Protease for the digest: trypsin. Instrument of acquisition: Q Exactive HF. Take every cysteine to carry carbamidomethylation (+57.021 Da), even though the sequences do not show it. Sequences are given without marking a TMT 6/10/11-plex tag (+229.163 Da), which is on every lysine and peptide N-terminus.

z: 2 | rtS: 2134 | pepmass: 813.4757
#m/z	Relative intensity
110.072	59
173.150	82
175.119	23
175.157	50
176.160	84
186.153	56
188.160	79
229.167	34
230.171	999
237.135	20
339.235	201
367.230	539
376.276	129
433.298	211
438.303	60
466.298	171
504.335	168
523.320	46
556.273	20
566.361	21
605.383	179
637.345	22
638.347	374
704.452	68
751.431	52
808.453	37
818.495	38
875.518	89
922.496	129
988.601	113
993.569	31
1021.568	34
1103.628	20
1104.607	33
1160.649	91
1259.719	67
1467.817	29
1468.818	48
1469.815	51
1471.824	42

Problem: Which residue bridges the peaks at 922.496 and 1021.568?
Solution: Difference 99.072, in line with valine (V) (residue mass 99.068).

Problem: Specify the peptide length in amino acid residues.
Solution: 12 residues long.

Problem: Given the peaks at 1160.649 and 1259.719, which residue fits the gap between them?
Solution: Subtraction gives 99.070, which matches the residue mass of valine (V) (99.068).

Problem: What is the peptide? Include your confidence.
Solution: HVGDLGNVTAGK
Certainty: confident
Next best: none

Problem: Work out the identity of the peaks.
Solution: 230.17 = intact tag, 367.23 = b1, 638.35 = b4, 433.30 = y2, 339.24 = a1, 605.38 = y4, 466.30 = b2, 504.34 = y3, 376.28 = y1, 922.50 = b7, 988.60 = y8, 1160.65 = y10, 875.52 = y7, 704.45 = y5, 1259.72 = y11, 438.30 = a2, 110.07 = imm H, 751.43 = b5, 523.32 = b3, 818.50 = y6, 808.45 = b6, 1021.57 = b8, 1104.61 = b9-H2O, 993.57 = a8, 1103.63 = y9

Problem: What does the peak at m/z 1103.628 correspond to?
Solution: The ion observed at m/z 1103.628 is y9. It represents the last 9 residues (DLGNVTAGK), charge 1+.

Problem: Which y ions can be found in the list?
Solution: y1, y2, y3, y4, y5, y6, y7, y8, y9, y10 and y11.

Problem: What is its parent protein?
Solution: Superoxide dismutase [Cu-Zn] (Sod1, P08228), residues 81 to 92.

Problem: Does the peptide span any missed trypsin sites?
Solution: Zero missed sites.